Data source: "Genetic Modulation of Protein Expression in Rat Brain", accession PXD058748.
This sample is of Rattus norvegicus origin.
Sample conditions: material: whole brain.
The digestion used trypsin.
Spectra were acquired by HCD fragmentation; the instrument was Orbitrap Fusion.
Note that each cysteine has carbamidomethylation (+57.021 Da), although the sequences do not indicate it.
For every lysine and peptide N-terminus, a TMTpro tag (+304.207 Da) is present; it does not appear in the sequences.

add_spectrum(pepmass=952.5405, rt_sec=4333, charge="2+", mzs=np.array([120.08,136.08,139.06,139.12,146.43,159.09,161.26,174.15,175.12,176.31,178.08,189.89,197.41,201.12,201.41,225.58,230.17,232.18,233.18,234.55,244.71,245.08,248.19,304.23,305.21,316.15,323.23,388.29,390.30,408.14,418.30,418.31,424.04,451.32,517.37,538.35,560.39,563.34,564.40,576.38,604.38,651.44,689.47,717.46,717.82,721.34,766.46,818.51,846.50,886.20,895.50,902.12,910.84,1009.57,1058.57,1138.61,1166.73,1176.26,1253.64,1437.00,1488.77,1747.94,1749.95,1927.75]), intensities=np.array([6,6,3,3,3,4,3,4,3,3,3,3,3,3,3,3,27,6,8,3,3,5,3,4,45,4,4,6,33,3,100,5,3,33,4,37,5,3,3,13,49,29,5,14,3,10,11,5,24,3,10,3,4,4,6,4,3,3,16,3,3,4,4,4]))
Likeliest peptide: LWLEYEDISK, probability 0.99
Mods: only the fixed ones | Chemical formula: C77[13C]14H140N14[15N]4O25 | Explained intensity: 72% | Cleavages seen: 9 of 9 | Organism: Rattus norvegicus | Precursor neutral mass: 1903.066 Da | Stretches of unproven order: none
Matched peaks: 136.08 [Y immonium], 159.09 [W immonium], 201.12 [int IS], 245.08 [int ED], 305.21 [tag ion], 316.15 [int DIS], 390.30 [a1], 408.14 [int YED], 418.30 [b1], 451.32 [y1], 538.35 [y2], 576.38 [a2], 604.38 [b2], 651.44 [y3], 689.47 [a3], 717.46 [b3], 766.46 [y4], 818.51 [a4], 846.50 [b4], 895.50 [y5], 1009.57 [b5], 1058.57 [y6], 1138.61 [b6], 1253.64 [b7]